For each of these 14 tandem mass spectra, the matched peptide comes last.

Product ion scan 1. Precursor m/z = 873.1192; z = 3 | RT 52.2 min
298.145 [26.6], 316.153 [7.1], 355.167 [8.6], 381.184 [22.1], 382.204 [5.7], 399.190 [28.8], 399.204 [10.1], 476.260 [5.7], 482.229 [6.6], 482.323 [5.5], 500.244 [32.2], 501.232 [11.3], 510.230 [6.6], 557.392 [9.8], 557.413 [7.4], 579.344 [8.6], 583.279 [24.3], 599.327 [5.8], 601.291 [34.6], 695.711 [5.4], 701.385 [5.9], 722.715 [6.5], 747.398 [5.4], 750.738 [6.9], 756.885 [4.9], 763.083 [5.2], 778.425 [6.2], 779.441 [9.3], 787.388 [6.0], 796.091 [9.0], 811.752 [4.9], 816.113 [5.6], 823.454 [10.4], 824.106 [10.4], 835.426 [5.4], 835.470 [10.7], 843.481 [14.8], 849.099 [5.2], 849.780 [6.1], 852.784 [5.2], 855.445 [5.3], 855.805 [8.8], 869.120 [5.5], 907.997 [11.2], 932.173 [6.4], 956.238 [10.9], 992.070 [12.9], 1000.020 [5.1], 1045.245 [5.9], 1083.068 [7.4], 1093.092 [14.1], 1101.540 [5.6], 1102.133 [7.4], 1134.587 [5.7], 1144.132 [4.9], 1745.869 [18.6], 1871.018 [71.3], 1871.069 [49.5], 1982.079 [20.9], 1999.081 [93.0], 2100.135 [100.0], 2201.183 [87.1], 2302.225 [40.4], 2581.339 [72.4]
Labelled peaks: [(298.15, "b3-H2O"), (316.15, "b3"), (399.19, "b4-H2O"), (500.24, "b5-H2O"), (557.39, "y4"), (579.34, "y10++"), (601.29, "b6-H2O"), (779.44, "y14++"), (843.48, "y15++"), (1871.02, "y17"), (1982.08, "y18-NH3"), (1999.08, "y18"), (2100.14, "y19"), (2201.18, "y20"), (2302.23, "y21")]
Match: (+42.01)-ATTTTTQGQQTAIDSAVLDDIIRR
Reliability: 0.90
Other contenders: n/a

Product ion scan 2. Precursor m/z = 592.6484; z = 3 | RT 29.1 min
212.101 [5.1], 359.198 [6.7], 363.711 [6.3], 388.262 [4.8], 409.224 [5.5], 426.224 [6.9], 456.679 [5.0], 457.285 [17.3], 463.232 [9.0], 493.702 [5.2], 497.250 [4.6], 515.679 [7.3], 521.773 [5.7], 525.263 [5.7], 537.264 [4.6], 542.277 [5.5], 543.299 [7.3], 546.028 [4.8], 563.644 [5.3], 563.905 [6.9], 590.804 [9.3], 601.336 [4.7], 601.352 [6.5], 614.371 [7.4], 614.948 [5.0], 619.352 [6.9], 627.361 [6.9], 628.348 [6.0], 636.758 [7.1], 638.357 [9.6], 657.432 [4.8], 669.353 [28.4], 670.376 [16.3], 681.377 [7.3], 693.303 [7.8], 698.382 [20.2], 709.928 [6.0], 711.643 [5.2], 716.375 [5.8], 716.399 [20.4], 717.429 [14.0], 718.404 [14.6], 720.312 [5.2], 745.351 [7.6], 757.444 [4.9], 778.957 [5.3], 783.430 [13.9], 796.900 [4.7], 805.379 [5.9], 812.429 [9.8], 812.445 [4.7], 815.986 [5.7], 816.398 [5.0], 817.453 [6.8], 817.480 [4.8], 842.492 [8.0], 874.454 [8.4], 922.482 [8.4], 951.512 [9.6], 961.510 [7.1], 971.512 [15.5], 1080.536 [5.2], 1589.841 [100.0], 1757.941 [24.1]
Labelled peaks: [(409.22, "y7++"), (497.25, "b5-H2O"), (521.77, "b10-H2O++"), (563.64, "y15+++"), (601.34, "y5-H2O"), (619.35, "y5"), (628.35, "b6"), (698.38, "y6-H2O"), (716.40, "y6"), (812.43, "b8"), (817.45, "y7"), (1589.84, "y14")]
Match: SVGDRLPSFTPEQSKK
Reliability: 0.90
Other contenders: n/a

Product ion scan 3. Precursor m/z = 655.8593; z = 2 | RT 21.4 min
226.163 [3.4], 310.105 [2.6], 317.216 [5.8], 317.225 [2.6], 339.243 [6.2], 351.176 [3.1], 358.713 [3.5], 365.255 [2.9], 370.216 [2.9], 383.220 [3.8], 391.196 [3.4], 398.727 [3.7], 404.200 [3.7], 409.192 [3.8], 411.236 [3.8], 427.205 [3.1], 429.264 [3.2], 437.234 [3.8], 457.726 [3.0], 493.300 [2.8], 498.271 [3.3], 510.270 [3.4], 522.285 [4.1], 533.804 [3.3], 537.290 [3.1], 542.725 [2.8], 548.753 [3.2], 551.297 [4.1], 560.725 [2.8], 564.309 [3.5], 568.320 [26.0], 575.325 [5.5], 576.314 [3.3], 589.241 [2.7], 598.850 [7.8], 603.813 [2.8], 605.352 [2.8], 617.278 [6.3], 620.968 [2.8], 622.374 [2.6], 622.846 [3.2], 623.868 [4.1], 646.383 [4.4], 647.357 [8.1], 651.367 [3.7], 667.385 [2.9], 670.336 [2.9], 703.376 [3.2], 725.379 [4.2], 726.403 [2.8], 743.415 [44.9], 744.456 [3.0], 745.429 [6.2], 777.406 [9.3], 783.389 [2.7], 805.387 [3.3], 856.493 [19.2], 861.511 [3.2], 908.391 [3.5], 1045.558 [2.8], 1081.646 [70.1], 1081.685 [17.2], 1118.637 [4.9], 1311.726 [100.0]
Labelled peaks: [(310.11, "b3-NH3"), (317.22, "y3"), (339.24, "int PKL"), (551.30, "b5-NH3"), (568.32, "b5"), (575.33, "y6"), (598.85, "y12++"), (647.36, "b6-H2O"), (743.42, "y8"), (856.49, "y9"), (1081.65, "y11")]
Match: NDPKLPAGNSLGK
Reliability: 0.90
Other contenders: n/a

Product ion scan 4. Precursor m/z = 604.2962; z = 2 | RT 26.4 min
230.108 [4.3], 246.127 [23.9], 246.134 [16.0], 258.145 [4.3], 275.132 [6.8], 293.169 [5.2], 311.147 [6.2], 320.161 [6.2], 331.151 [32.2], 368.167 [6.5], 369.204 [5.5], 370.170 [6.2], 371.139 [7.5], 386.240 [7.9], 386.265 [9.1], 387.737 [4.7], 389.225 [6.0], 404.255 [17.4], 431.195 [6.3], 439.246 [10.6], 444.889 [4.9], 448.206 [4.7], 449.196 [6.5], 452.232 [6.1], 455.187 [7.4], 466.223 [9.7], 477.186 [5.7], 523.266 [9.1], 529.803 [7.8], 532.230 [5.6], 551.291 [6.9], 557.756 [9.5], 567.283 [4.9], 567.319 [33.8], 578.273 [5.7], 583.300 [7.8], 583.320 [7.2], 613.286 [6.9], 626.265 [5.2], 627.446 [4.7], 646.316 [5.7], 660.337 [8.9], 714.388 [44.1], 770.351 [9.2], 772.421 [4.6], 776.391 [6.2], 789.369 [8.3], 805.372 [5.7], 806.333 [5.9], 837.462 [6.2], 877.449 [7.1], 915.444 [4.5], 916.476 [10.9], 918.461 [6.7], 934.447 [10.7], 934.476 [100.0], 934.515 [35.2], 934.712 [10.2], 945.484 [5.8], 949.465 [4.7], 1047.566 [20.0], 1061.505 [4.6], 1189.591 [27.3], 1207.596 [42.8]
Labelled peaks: [(246.13, "a2"), (258.15, "y2-H2O"), (331.15, "b3"), (368.17, "int GYF"), (386.24, "y3-H2O"), (404.26, "y3"), (567.32, "y4"), (714.39, "y5"), (877.45, "y6"), (934.48, "y7"), (1047.57, "y8"), (1207.60, "precursor")]
Match: C(+57.02)LGYFYKEK
Reliability: 0.99
Other contenders: n/a

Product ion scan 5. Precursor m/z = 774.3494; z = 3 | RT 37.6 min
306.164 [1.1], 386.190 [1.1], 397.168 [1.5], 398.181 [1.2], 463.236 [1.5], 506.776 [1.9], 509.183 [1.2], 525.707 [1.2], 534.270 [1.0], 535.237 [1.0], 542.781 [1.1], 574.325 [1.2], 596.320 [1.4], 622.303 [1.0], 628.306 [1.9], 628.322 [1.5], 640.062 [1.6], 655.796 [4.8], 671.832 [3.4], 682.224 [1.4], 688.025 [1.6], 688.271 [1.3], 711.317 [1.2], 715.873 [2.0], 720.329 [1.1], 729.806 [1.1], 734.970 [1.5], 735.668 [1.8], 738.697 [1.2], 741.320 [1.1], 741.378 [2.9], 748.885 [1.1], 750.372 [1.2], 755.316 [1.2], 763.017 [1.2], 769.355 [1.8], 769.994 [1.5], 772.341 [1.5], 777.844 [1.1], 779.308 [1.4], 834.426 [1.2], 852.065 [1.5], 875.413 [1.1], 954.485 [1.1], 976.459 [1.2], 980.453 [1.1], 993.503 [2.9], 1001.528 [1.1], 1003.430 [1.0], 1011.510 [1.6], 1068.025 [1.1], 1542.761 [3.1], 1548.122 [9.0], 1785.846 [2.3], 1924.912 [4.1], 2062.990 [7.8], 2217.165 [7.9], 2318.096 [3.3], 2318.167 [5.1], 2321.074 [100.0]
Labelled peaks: [(397.17, "b3"), (535.24, "y4"), (628.31, "b10++"), (655.80, "y11++"), (671.83, "b11++"), (711.32, "y12-NH3++"), (779.31, "y6"), (993.50, "b8-H2O"), (1011.51, "b8"), (1542.76, "b13"), (1924.91, "y16"), (2321.07, "precursor")]
Match: VC(+57.02)HPNFKQPFSSLEDAC(+57.02)ER
Reliability: 0.90
Other contenders: n/a

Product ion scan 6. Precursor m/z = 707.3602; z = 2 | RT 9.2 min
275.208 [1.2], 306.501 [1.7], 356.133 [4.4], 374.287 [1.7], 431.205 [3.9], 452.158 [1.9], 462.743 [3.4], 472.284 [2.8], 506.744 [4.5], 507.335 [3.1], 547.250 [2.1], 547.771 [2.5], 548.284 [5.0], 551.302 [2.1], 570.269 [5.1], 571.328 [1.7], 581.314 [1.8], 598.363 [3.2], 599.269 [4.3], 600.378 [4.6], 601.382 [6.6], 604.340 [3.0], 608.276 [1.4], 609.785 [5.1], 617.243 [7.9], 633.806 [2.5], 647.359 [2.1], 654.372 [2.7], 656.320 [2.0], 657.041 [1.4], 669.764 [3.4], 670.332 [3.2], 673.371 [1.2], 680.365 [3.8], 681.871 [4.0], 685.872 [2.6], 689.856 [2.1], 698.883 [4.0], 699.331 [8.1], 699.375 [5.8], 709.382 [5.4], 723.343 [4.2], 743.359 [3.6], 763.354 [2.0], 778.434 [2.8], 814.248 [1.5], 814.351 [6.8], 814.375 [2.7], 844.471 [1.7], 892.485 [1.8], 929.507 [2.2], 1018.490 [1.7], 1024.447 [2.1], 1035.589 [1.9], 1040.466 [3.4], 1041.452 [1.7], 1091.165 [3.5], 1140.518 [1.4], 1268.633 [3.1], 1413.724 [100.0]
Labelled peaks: [(275.21, "y2"), (570.27, "b4"), (600.38, "y5"), (699.33, "b5"), (814.35, "b6"), (1413.72, "precursor")]
Match: RFHEEDPEVKK
Reliability: 0.90
Other contenders: n/a

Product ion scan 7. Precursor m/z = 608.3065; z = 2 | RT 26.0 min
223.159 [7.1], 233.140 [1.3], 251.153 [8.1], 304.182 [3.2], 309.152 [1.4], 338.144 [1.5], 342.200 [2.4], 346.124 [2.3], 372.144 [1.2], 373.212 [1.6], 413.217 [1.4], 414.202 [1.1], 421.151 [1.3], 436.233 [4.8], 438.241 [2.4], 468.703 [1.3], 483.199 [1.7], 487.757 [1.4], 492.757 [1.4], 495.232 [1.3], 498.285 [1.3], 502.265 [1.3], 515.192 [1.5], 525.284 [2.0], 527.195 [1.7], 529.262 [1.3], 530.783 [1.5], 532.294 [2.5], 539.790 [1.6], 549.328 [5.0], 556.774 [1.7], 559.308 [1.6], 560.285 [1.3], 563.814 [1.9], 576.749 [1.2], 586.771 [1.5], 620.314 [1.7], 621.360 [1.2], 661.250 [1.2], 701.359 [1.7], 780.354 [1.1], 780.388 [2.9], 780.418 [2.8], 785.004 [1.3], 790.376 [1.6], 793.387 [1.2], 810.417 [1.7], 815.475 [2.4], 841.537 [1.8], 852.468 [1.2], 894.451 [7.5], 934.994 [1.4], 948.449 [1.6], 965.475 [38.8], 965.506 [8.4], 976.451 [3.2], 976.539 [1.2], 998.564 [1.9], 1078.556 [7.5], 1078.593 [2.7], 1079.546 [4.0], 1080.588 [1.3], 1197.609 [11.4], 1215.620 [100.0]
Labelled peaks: [(223.16, "a2"), (233.14, "b2-H2O"), (251.15, "b2"), (304.18, "b3-H2O"), (436.23, "b4"), (532.29, "y5-NH3"), (780.39, "b7"), (948.45, "y9-NH3"), (965.48, "y9"), (1078.56, "y10"), (1215.62, "precursor")]
Match: HLANC(+57.02)AIGFGR
Reliability: 0.90
Other contenders: n/a

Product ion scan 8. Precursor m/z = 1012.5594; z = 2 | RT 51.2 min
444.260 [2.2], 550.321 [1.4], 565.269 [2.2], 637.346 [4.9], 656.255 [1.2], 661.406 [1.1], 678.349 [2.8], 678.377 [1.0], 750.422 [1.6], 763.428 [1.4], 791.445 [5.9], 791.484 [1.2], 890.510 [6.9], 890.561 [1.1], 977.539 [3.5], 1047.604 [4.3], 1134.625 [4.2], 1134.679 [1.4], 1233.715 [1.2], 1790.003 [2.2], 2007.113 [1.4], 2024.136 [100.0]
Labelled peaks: [(565.27, "b5"), (637.35, "y6"), (678.35, "b6"), (750.42, "y7"), (791.45, "b7"), (890.51, "b8"), (977.54, "b9"), (1047.60, "y10"), (1134.63, "y11"), (1233.72, "y12"), (1790.00, "y17"), (2024.14, "precursor")]
Match: FSKSDIIVSPSILSANFAK
Reliability: 0.90
Other contenders: n/a

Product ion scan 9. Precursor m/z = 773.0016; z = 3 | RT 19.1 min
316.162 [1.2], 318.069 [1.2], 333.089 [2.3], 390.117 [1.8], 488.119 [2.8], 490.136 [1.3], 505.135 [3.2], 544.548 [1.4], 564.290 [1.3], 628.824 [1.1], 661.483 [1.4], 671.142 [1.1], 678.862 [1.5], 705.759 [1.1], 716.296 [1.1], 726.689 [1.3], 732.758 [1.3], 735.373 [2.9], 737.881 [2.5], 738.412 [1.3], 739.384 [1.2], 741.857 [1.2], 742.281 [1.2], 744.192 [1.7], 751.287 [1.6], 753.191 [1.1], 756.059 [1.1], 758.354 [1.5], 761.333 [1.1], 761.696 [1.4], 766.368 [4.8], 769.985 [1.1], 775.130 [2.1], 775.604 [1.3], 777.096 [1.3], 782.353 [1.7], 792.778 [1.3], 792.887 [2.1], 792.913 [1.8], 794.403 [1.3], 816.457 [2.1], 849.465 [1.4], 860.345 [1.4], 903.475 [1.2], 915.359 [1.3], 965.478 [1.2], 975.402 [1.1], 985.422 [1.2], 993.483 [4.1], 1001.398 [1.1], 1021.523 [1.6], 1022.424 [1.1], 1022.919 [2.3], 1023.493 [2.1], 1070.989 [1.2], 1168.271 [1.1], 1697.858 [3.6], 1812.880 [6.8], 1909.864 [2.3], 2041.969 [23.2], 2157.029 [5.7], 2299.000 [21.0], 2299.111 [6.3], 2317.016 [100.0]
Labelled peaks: [(333.09, "b3"), (390.12, "b4"), (505.14, "b5"), (564.29, "y10++"), (735.37, "y13++"), (742.28, "b14-H2O++"), (751.29, "b14++"), (792.89, "y14++"), (816.46, "y7"), (903.48, "y8"), (1697.86, "y15"), (1812.88, "y16"), (1909.86, "y17-H2O"), (2041.97, "y19"), (2317.02, "precursor")]
Match: C(+57.02)DGGDDIDDVQSHSTDEPVKK
Reliability: 0.90
Other contenders: n/a

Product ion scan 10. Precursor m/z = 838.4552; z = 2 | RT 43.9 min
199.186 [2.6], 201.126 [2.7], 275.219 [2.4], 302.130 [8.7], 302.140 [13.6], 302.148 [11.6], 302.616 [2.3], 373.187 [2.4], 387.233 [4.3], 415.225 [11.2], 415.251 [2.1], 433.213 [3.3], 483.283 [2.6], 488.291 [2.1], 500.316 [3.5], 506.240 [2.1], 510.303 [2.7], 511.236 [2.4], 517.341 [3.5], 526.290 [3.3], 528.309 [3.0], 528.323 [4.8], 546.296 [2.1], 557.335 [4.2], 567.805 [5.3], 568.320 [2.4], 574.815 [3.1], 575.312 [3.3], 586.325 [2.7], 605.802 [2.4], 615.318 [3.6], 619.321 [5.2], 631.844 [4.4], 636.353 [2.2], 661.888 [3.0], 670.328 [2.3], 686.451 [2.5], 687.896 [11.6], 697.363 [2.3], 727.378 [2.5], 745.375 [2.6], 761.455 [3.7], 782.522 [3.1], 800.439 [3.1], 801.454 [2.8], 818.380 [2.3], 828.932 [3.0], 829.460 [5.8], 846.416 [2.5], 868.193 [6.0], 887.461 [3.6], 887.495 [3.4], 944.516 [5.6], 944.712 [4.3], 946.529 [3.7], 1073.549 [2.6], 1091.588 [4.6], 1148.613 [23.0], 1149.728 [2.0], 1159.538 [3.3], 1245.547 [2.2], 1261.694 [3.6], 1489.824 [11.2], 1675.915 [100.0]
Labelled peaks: [(302.14, "b3"), (387.23, "y3-NH3"), (415.23, "b4"), (500.32, "y4-NH3"), (510.30, "b5-H2O"), (517.34, "y4"), (528.31, "b5"), (546.30, "y10++"), (574.82, "y11++"), (687.90, "y13++"), (829.46, "precursor-H2O++"), (887.50, "y8"), (944.52, "y9"), (1091.59, "y10"), (1148.61, "y11"), (1261.69, "y12"), (1489.82, "y14"), (1675.92, "precursor")]
Match: SVDIIGFGSGPELEKK
Reliability: 0.99
Other contenders: n/a

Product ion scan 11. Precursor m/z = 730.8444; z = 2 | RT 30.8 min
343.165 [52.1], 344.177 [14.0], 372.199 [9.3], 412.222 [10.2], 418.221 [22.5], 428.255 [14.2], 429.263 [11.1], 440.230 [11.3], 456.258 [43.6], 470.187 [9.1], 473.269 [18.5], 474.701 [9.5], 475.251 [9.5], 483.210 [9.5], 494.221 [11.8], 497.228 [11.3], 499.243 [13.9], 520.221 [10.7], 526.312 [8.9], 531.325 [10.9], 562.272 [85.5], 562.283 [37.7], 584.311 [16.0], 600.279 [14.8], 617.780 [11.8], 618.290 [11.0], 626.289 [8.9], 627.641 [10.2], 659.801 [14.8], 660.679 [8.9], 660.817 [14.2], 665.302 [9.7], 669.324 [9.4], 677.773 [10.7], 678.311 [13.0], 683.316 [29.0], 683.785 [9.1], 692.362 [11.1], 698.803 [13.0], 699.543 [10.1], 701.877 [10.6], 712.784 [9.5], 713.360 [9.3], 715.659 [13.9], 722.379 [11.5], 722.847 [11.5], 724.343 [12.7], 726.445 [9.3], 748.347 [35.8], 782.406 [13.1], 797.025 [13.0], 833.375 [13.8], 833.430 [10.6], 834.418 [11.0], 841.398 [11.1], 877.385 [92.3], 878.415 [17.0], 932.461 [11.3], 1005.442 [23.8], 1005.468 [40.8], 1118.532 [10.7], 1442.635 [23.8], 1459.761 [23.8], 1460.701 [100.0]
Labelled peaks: [(343.17, "b3"), (428.26, "a4"), (456.26, "b4"), (494.22, "y8-H2O++"), (562.27, "y5"), (584.31, "b5"), (665.30, "y11-H2O++"), (713.36, "b6"), (748.35, "y6"), (877.39, "y7"), (1005.44, "y8"), (1118.53, "y9")]
Match: LNDLQEWSGQDR
Reliability: 0.90
Other contenders: n/a

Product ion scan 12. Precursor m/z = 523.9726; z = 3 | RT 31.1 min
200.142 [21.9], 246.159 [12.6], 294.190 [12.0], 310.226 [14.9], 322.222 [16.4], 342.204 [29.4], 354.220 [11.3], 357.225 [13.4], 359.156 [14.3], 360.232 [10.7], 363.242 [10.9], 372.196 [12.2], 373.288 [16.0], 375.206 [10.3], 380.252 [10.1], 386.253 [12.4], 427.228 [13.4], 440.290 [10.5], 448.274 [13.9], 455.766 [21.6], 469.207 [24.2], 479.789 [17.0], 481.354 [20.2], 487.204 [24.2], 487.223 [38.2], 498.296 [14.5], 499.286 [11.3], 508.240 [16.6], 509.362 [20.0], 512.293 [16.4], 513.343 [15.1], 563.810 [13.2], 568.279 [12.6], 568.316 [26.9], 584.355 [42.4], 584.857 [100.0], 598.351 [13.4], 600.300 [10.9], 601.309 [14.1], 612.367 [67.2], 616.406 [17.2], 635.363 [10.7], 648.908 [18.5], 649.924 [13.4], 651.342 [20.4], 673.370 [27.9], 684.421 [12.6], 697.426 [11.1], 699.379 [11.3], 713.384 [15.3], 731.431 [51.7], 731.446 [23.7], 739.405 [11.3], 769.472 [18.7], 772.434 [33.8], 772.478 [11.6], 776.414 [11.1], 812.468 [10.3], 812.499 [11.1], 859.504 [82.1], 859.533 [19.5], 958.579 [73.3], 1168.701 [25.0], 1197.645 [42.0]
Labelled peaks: [(342.20, "int DLL"), (373.29, "y3"), (479.79, "y9++"), (584.86, "y11++"), (612.37, "b6"), (616.41, "y5"), (648.91, "y12++"), (684.42, "y13++"), (731.43, "y6"), (859.50, "y8"), (958.58, "y9"), (1168.70, "y11"), (1197.65, "b12")]
Match: AMAKPIVGADKDLLK
Reliability: 0.99
Other contenders: n/a

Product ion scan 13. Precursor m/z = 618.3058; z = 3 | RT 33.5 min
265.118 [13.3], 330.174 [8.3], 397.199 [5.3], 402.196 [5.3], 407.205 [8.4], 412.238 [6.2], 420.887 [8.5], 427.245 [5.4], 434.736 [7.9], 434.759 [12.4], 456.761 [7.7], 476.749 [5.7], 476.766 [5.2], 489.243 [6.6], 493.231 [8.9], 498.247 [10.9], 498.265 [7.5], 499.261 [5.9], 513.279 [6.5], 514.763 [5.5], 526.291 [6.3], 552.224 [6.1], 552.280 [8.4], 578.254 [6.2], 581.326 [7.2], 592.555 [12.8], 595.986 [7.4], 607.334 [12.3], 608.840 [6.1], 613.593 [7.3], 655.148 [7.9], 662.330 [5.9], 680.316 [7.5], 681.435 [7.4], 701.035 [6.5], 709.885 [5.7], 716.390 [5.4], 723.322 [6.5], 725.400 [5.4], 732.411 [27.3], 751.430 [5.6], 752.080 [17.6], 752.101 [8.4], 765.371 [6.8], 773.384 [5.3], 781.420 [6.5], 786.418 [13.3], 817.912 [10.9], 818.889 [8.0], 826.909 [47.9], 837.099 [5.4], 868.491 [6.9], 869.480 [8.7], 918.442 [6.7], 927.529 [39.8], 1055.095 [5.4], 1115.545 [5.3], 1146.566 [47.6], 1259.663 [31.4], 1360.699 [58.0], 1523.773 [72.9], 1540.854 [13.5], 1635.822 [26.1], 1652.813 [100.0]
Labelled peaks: [(330.17, "b3"), (434.74, "y7++"), (493.23, "b4"), (498.25, "y4"), (817.91, "y13-H2O++"), (826.91, "y13++"), (1146.57, "y9"), (1259.66, "y10"), (1360.70, "y11"), (1523.77, "y12"), (1652.81, "y13")]
Match: SLEYTIYDKELHDAR
Reliability: 0.99
Other contenders: n/a

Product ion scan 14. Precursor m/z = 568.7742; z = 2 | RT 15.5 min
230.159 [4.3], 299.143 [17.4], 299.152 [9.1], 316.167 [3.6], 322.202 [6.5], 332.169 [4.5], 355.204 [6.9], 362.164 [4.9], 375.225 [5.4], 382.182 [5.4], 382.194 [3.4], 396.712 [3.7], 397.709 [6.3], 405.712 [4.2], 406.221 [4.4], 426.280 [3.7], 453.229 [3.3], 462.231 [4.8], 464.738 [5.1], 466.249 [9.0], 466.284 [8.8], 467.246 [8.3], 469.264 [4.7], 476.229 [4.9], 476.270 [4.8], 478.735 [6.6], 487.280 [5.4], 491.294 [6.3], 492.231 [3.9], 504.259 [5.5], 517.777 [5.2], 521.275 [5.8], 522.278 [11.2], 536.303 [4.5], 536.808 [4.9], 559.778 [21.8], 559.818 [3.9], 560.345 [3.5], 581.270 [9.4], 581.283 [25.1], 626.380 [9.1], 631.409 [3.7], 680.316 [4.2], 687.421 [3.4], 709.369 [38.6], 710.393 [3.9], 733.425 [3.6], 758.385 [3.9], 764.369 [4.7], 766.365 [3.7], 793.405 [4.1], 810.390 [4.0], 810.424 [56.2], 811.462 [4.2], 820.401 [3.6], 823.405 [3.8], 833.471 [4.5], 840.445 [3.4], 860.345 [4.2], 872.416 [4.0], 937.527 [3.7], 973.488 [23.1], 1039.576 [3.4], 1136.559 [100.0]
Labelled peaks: [(299.14, "a2"), (396.71, "y7-H2O++"), (405.71, "y7++"), (466.25, "y4"), (478.74, "y8-NH3++"), (559.78, "precursor-H2O++"), (581.27, "y5"), (709.37, "y6"), (793.41, "y7-NH3"), (810.42, "y7"), (973.49, "y8")]
Match: YYTKDFSGR
Reliability: 0.99
Other contenders: n/a

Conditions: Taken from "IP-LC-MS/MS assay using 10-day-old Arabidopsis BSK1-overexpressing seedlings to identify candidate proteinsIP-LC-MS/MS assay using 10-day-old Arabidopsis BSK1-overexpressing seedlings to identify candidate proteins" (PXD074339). In terms of species, the sample is from Arabidopsis thaliana. The study seeks proteins that interact with the kinase BSK1 in Arabidopsis. Experimental condition: material: seedlings; time: 10 days; extract: anti-GFP immunoprecipitation. The digest was prepared with trypsin. Mass spectrometer timsTOF Pro, fragmentation CID.